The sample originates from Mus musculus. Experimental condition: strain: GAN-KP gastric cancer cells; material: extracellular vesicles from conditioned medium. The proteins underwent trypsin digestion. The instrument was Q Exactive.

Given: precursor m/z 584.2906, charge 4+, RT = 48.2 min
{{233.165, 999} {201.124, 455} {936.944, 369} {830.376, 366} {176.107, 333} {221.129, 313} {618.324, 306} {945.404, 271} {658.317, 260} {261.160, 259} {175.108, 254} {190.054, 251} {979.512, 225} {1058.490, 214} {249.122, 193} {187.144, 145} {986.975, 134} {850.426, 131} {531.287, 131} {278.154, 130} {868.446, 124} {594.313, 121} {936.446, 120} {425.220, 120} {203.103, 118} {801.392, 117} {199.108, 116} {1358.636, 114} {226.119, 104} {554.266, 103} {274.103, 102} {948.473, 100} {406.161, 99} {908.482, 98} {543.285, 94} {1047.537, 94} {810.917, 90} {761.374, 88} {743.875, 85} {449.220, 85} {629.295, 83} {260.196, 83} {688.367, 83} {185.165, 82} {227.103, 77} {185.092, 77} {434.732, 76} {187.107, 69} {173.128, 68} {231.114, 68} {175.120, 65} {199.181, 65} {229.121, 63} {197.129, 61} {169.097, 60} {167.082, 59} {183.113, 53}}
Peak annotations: 278.154 is y(2) +MK | 425.220 is y(3) +F | 554.266 is y(4) +E | 830.376 is y(6) +FE | 945.404 is y(7) +D | 1058.490 is y(8) +L | 1358.636 is y(11) +DGK | 743.875 is y(12)^2+ +K | 850.426 is y(14)^2+ +VN | 936.446 is y(16)^2+ +GD | 986.975 is y(17)^2+ +T | 658.317 is y(17)^3+ | 261.160 is b(2) +IF | 233.165 is a(2) | 274.103 is int(TGD) | 406.161 is int(FEE)
Peptide call: IFTTGDVNKDGKLDFEEFMK
Probability correct: 99%
Precursor mass error: +3.6 ppm
Protein match: Mitochondrial adenyl nucleotide antiporter SLC25A24 (Slc25a24, Q8BMD8)
Protein positions: 63-82
Precursor neutral mass: 2333.133 Da
Stretches of unproven order: I1-F2, G5-D6, V7-N8, D10-K12, F15-E16, M19-K20